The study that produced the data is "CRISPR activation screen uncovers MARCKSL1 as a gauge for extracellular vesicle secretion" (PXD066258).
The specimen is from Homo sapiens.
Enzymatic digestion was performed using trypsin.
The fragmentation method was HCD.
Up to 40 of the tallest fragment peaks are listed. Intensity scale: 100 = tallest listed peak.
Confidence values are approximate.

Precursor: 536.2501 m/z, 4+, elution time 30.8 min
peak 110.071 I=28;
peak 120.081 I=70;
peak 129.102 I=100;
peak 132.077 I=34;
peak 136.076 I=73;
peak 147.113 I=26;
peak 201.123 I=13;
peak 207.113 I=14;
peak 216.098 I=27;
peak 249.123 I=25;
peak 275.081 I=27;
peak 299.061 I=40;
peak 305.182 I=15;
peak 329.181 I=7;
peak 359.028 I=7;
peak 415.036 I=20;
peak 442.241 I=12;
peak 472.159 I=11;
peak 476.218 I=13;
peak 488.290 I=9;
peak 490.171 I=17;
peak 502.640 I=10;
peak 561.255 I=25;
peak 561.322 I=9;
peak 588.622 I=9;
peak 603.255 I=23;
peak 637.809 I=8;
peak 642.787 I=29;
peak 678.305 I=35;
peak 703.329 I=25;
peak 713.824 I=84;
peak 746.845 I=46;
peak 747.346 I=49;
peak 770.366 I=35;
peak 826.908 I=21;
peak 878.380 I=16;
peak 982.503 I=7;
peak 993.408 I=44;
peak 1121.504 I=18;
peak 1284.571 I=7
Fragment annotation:
Imm-H	110.071
Imm-F	120.081
y1-H2O	129.102
Imm-Y	136.076
y1	147.113
int SQ	216.098
b2	275.081
y3	305.182
int SQL	329.181
y4	442.241
b4-H2O	472.159
y12^3+	476.218
b4	490.171
y9^2+	561.255
b5	603.255
y10^2+	642.787
y11^2+	678.305
y12^2+	713.824
y13^2+	770.366
y14^2+	826.908
y7	878.380
y8	993.408
y9	1121.504
y10	1284.571
Best match: NC(cam)SQLIAAYKDFC(cam)EHGTK
Confidence: 0.99
Modified residues: carbamidomethylation on C2 and carbamidomethylation on C13 | Formula: C91H140N26O30S2 | Monoisotopic mass: 2140.9670 Da | Bonds covered: 12 of 17 | Protein's organism: Homo sapiens | Observed mass: 2140.971 Da